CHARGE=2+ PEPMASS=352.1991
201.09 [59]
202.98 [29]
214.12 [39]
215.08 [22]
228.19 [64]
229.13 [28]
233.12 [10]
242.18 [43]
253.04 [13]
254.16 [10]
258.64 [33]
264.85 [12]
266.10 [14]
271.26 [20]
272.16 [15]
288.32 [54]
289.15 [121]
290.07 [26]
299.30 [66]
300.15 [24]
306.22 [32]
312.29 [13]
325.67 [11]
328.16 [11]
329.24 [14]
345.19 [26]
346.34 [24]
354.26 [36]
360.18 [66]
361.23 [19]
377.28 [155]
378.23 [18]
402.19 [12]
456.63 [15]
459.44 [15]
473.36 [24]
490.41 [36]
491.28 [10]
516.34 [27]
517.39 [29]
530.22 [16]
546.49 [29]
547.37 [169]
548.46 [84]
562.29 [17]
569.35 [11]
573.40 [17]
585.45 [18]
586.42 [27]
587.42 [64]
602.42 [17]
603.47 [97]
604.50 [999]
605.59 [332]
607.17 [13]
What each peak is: 306.22 = y2, 377.28 = y3, 490.41 = y4, 547.37 = y5, 604.50 = y6, 214.12 = b3, 289.15 = y2-17, 360.18 = y3-17, 473.36 = y4-17, 586.42 = y6-18, 587.42 = y6-17, 299.30 = a4, 361.23 = y3-17+i, 378.23 = y3+i, 491.28 = y4+i, 605.59 = y6+i
Assignment: VGGLAMR
Match probability: 99%
Modified residues: none | Chemical formula: C29H54N10O8S | Precursor error: -1.5 ppm | Intensity explained: 68% | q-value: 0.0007 | Order not shown by the fragments: M6-R7

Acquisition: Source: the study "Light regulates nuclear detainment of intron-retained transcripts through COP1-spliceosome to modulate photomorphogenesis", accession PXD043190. Origin (species): Arabidopsis thaliana. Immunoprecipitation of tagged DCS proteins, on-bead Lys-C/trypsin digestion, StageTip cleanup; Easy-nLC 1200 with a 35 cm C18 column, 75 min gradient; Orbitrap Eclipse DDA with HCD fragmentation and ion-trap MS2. The proteins were cleaved with trypsin. Fragmented using HCD. Fragment tolerance: 0.5 m/z.